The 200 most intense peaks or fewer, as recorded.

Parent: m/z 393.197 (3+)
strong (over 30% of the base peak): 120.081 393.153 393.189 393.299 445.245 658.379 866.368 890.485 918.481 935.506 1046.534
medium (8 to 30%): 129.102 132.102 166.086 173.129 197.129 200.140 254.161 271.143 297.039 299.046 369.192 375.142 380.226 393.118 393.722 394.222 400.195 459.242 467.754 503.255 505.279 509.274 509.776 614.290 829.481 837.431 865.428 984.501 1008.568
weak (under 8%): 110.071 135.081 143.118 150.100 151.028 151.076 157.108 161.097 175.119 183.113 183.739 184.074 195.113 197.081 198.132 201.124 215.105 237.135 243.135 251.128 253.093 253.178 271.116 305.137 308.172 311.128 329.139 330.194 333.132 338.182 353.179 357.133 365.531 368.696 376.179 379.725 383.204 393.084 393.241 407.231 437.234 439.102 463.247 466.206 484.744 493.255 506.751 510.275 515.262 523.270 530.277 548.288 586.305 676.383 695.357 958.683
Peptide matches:
1) RPDNPREFF, probability 99%
Mods: none
Monoisotopic mass: 1176.5676 Da
Share of listed intensity explained: 15%
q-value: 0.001
Organism: Homo sapiens
Neutral mass: 1176.569 Da
Fragment annotation:
* 120.08 = imm(F)
* 865.43 = b7
* 837.43 = a7
* 166.09 = y1
* 254.16 = b2
* 369.19 = b3
* 368.70 = b6++
* 506.75 = b8++
* 695.36 = y5
* 466.21 = b4-NH3
* 237.14 = b2-NH3

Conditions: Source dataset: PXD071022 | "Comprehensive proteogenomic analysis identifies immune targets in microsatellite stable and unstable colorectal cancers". The sample under study is from Homo sapiens. HLA class I immunopeptidomics of primary colorectal tumours was combined with matched RNA-seq. The aim was to find tumour-associated and aberrantly expressed tumour-specific antigens, and to test whether microsatellite-stable tumours are antigen poor compared with microsatellite-unstable ones. Each tumour gave one immunoprecipitation, injected twice. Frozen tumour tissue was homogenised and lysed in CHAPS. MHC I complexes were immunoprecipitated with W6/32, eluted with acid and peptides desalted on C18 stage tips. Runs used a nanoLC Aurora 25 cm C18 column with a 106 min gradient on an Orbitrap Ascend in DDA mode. Sample details: material: primary tumor tissue (colon); clinical group: gastrointestinal stromal tumor; extract: HLA class I peptides (W6/32 immunoprecipitation). Proteolytic digestion was not part of the sample preparation. Acquired on Orbitrap Ascend.